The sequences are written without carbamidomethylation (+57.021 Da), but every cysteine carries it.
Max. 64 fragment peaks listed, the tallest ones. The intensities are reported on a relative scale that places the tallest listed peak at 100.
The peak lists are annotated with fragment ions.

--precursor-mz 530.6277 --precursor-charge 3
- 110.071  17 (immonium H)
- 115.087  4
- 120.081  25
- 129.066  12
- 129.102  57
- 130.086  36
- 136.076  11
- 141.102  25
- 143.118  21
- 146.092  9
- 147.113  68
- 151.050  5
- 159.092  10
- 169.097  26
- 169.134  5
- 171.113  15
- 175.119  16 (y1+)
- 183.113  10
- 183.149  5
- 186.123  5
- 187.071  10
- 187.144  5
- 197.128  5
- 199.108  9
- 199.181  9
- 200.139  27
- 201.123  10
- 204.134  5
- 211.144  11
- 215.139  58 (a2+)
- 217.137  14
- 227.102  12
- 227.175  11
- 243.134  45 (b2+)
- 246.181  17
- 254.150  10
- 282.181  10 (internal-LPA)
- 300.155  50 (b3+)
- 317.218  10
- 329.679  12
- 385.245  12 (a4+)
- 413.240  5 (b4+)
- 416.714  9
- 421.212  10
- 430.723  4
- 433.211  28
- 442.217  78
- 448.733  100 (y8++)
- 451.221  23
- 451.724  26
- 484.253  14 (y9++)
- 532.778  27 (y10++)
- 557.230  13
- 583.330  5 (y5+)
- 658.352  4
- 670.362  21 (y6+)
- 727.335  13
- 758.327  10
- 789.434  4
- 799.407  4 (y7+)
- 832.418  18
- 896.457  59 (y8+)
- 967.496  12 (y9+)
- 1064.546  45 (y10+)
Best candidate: IEGILPAPESSHAIR [very strong, 99%]
Elemental formula: C70H116N20O22 | Precursor error: +2.5 ppm | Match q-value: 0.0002 | Taxon: Roseburia intestinalis | Measured neutral mass: 1588.861 Da | Order not fixed by the main ion series: I1-E2, S11-I14

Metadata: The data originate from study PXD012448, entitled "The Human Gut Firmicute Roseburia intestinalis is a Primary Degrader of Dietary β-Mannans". This one is from Roseburia intestinalis L1-82. Mid-exponential cultures; bead-beating lysis, TCA precipitation, SDS-PAGE cut into five slices, in-gel tryptic digestion, C18 ZipTip desalting; nanoLC-MS/MS on Q Exactive; MaxQuant label-free quantification. Sample conditions: strain: L1-82; genome: PRJNA30005; medium: YCFA with 0.5% acetylated galactoglucomannan; time: mid-exponential phase. Proteolysis was carried out with trypsin. Instrument = Q Exactive; fragmentation = HCD.